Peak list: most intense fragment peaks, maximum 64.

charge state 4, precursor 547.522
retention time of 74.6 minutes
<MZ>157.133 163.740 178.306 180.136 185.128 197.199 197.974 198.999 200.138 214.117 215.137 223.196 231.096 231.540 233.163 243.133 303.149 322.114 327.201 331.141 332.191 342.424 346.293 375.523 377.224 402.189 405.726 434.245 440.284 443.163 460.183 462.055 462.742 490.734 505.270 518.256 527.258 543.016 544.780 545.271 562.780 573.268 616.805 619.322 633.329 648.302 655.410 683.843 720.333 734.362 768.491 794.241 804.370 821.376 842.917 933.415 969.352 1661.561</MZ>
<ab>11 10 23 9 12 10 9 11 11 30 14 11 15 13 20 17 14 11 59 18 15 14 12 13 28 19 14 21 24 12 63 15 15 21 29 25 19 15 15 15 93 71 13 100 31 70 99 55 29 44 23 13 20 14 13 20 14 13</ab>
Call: [Carbamidomethyl]-C[Carbamidomethyl]LELFTELAEDKENYKK
Estimated probability: 70%
Labelled peaks: {"internal LA-28": 157.133, "internal LA": 185.128, "internal LE-28": 215.137, "internal TE": 231.096, "internal LE": 243.133, "a2": 303.149, "b2": 331.141, "y9(3+)": 375.523, "b3": 460.183, "y7(2+)": 462.742, "y8-18(2+)": 518.256, "y8(2+)": 527.258, "p-18(4+)": 543.016, "a4": 545.271, "y9(2+)": 562.780, "b4": 573.268, "y10(2+)": 619.322, "y11(2+)": 683.843, "b5": 720.333, "y12(2+)": 734.362, "b6": 821.376}

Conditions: Sample from Homo sapiens. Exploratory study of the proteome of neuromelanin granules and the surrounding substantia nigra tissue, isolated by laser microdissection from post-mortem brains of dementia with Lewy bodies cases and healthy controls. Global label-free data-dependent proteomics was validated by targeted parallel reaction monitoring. Proteins were digested with trypsin. MS/MS on Orbitrap Fusion Lumos, fragmentation by HCD.